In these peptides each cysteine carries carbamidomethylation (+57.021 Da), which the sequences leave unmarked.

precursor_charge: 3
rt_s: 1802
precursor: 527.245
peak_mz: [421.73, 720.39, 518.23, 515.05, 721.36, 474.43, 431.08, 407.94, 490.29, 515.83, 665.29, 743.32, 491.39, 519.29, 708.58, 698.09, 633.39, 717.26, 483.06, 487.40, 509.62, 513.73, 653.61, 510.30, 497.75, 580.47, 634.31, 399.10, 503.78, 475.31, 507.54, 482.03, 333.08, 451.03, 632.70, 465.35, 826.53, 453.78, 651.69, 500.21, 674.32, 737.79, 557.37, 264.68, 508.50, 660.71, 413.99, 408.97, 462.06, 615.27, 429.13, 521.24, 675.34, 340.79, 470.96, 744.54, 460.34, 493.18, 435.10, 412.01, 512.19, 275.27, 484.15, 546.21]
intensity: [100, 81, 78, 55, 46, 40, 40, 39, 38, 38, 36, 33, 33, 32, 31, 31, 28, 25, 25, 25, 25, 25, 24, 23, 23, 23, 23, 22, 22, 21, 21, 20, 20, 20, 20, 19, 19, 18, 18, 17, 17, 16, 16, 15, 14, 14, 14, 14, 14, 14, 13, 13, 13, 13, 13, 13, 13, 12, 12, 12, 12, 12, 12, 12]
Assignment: HSSAYGASVSDEELK
How sure: 99%
Chemical formula: C66H102N18O27
Theoretical neutral mass: 1578.7162 Da
Intensity explained: 27%
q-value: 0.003
Marked peaks:
720.39 y6
518.23 y4
721.36 y6 isotope
474.43 b10^2
431.08 b9^2
519.29 y4 isotope
633.39 y5
717.26 b14^2
453.78 y8^2
674.32 b7
660.71 b13^2
546.21 b5

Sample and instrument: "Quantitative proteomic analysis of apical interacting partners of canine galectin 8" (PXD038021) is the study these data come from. Organism: Canis lupus familiaris. Conditions of this sample: treatment: GST-galectin 8 pull-down; extract: apical biotinylation and two-step affinity purification. The peptides result from digestion with trypsin. The peptide ions were fragmented by CID; the mass spectrometer was LTQ Orbitrap Elite. Fragments were measured at unit resolution, so match them within 0.5 m/z.